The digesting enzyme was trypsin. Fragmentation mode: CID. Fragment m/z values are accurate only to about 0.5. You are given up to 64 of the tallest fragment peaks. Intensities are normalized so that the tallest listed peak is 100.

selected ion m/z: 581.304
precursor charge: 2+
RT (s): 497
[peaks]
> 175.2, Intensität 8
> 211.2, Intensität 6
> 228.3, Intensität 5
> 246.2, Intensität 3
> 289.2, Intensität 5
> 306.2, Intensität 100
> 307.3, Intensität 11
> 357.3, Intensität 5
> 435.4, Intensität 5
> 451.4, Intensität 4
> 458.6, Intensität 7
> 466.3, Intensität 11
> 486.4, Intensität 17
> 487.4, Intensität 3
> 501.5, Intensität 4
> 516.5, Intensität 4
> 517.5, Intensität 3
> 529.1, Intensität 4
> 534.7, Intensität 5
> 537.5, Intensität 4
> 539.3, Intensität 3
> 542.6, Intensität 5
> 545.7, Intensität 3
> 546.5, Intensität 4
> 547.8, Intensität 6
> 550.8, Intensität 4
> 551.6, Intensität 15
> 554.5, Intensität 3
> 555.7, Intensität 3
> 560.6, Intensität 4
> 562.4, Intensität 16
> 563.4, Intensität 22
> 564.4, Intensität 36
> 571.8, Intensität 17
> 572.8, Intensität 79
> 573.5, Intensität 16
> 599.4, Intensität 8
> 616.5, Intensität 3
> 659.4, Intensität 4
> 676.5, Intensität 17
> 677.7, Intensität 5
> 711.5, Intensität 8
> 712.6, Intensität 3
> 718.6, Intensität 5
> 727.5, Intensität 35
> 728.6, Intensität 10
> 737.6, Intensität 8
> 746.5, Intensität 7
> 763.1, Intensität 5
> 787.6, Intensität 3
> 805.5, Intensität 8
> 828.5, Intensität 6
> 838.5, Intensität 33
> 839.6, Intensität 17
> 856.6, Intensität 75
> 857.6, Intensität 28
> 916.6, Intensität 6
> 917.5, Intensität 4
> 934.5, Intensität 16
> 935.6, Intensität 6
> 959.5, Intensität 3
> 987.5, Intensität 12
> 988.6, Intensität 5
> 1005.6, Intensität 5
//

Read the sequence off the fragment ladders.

Neutral mass 1160.593 Da (precursor m/z 581.304, 2+).

y ions read from the C-terminal end; the starting point is water plus a proton (19.018):
y1 175.2: +156.2 = R
y2 306.2: +131.0 = M
y3 435.4: +129.2 = E
y4 563.4: +128.0 = K/Q
y5 676.5: +113.1 = L/I
y6 805.5: +129.0 = E
y7 934.5: +129.0 = E
Last y ion to whole peptide (MH+): 227.1 = a gap that fits A + R, or K/Q + V, or L/I + N (order open)

With a proton (1.007) as the starting point, the b ladder from the N-terminus reads:
b2 228.3: +227.3 = a gap that fits A + R, or K/Q + V, or L/I + N (order open)
b3 357.3: +129.0 = E
b4 486.4: +129.1 = E
b5 599.4: +113.0 = L/I
b6 727.5: +128.1 = K/Q
b7 856.6: +129.1 = E
b8 987.5: +130.9 = M
From the last b ion to the whole peptide (MH+ - H2O): 156.1 = R

Combined: {227.3}EEL(K/Q)EMR. These steps give only the mass of each gap. L stands for leucine or isoleucine, which have the same mass.

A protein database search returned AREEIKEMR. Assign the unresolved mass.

Gap 227.3 -> AR (227.138)
Total: 1160.597 Da calculated, 1160.593 Da from the precursor.

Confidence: high
Fragment annotation: 175.2 [y1] | 211.2 [b2-NH3] | 228.3 [b2] | 289.2 [y2-NH3] | 306.2 [y2] | 357.3 [b3] | 435.4 [y3] | 486.4 [b4] | 487.4 [b4 M+1] | 563.4 [y4] | 572.8 [p-H2O 2+] | 599.4 [b5] | 659.4 [y5-NH3] | 676.5 [y5] | 727.5 [b6] | 728.6 [b6 M+1] | 805.5 [y6] | 828.5 [a7] | 838.5 [b7-H2O] | 856.6 [b7] | 857.6 [b7 M+1] | 916.6 [y7-H2O] | 934.5 [y7] | 935.6 [y7 M+1] | 959.5 [a8] | 987.5 [b8] | 988.6 [b8 M+1]